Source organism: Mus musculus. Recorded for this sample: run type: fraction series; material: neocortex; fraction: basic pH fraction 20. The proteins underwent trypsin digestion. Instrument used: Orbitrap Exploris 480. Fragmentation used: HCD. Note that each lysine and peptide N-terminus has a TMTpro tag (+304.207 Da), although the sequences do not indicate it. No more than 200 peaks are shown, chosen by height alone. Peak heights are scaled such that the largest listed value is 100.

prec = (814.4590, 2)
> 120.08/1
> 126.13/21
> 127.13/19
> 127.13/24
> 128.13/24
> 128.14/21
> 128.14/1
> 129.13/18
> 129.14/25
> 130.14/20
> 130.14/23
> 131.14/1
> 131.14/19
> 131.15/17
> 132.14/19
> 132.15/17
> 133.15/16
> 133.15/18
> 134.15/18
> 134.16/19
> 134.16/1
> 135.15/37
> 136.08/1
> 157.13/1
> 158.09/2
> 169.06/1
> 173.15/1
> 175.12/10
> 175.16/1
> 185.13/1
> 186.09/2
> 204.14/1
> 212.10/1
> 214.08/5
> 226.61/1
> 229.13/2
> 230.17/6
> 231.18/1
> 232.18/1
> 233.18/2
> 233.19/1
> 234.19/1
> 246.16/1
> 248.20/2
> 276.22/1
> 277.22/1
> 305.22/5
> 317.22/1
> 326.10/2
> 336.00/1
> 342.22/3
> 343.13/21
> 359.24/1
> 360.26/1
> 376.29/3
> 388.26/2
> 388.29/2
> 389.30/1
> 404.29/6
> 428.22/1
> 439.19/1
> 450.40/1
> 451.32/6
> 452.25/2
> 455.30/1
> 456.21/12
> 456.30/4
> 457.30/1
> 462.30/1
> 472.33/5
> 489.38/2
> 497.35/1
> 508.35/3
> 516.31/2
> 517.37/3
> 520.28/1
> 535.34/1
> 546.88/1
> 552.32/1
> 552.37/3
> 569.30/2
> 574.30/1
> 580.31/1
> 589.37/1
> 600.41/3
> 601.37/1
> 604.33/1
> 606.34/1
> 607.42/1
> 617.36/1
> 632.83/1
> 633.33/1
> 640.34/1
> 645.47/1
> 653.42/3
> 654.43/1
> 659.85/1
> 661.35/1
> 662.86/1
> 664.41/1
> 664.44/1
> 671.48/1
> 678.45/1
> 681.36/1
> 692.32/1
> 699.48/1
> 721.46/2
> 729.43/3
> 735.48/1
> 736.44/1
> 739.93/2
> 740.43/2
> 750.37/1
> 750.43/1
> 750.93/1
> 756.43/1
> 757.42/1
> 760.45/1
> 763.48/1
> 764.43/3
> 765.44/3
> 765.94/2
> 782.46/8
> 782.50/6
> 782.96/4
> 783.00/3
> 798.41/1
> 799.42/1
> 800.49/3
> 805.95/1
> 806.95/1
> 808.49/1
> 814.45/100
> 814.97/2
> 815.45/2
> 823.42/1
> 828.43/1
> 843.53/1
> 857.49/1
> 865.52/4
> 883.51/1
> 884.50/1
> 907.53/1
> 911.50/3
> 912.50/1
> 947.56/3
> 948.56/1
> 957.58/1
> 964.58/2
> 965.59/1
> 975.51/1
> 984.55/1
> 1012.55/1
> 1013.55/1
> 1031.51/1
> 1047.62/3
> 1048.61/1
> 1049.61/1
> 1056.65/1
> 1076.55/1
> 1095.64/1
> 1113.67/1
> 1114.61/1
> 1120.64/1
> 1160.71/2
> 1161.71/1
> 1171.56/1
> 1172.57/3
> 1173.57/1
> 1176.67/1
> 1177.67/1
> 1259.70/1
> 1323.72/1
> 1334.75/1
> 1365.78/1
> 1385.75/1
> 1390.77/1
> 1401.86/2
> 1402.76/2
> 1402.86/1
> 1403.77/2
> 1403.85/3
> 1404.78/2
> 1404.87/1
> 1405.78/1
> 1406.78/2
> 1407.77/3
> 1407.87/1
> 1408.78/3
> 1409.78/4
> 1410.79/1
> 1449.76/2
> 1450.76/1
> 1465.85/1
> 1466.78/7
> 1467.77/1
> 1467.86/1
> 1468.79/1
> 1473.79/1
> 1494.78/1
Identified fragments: 451.32 (y1); 552.37 (y2); 653.42 (y3); 800.49 (y4); 947.56 (y5); 1048.61 (y6); 1176.67 (y7); 452.25 (b1); 580.31 (b2); 681.36 (b3); 828.43 (b4); 975.51 (b5); 1076.55 (b6); 535.34 (y2-NH3); 516.31 (b2-CH4SO); 617.36 (b3-CH4SO); 764.43 (b4-CH4SO); 911.50 (b5-CH4SO); 1012.55 (b6-CH4SO); 552.32 (a2); 782.46 (precursor-CH4SO 2+); 805.95 (precursor-NH3 2+); 120.08 (imm F); 305.22 (tag ion); 126.13 (reporter); 127.13 (reporter); 127.13 (reporter); 128.13 (reporter); 128.14 (reporter); 128.14 (reporter); 129.13 (reporter); 129.14 (reporter); 130.14 (reporter); 130.14 (reporter); 131.14 (reporter); 131.14 (reporter); 131.15 (reporter); 132.14 (reporter); 132.15 (reporter); 133.15 (reporter); 133.15 (reporter); 134.15 (reporter); 134.16 (reporter); 134.16 (reporter); 135.15 (reporter); 654.43 (y3 isotope); 782.96 (precursor-CH4SO 2+ isotope); 912.50 (b5-CH4SO isotope); 948.56 (y5 isotope); 1013.55 (b6-CH4SO isotope); 1049.61 (y6 isotope)
Top candidate: M(ox)QTFFTTK
How sure: 0.90
PTMs: oxidation on M1
Elemental formula: C62[13C]14H120N12[15N]4O20S
Mass error: +6.0 ppm
Backbone bonds with an ion: 7 of 7
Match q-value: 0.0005
Protein: Sodium/potassium/calcium exchanger 4 (Slc24a4, Q8CGQ8)
Position in protein: 251-258
Looks chimeric with: VIM(ox)VGSGGVGK, 2+, precursor 814.50. Ions: 508.35 (y2); 517.37 (b2); 607.42 (y3); 664.41 (b3); 664.44 (y4); 721.46 (y5); 763.48 (b4); 808.49 (y6); 865.52 (y7); 907.53 (b6); 964.58 (y8); 1120.64 (b9); 1177.67 (b10)